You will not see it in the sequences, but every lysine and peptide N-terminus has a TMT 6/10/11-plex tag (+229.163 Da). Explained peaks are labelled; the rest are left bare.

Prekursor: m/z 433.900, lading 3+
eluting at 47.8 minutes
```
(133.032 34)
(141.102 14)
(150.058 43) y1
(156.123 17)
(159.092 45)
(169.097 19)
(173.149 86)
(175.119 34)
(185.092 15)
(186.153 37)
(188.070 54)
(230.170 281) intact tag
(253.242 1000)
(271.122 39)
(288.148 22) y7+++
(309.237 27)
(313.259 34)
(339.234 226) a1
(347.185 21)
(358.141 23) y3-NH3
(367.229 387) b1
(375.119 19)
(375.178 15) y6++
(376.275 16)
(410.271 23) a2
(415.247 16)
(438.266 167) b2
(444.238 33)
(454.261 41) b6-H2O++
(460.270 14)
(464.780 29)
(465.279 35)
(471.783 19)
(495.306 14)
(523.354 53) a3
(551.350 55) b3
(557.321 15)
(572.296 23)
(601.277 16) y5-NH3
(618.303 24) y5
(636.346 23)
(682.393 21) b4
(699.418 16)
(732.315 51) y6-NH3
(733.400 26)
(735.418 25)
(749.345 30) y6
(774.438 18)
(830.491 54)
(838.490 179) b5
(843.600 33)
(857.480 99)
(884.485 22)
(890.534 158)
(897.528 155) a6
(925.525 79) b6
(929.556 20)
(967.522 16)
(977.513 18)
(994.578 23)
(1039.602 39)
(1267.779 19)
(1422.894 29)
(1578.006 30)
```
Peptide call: HAIMRSPQM
Probability: 0.99
Elemental formula: C52[13C]4H95N16[15N]O14S2
Explained intensity: 44%
Cleavages seen: 7 of 8
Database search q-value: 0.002
Protein: Catenin beta-1 (CTNNB1, P35222)
Species: Homo sapiens
Measured neutral mass: 1298.678 Da
Cleavage: one end was not made by the enzyme
Order taken from the database: P7-Q8

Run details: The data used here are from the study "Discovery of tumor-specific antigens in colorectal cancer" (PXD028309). Taxonomy: Homo sapiens. Experimental condition: material: colon tissue (tumor and matched normal adjacent tissue); clinical group: colorectal cancer patient; extract: MHC class I immunoprecipitation (W6/32); tmt channels: normal adjacent tissue (126) and tumor (127N). Cleavage enzyme: trypsin. Measured on Orbitrap Exploris 480.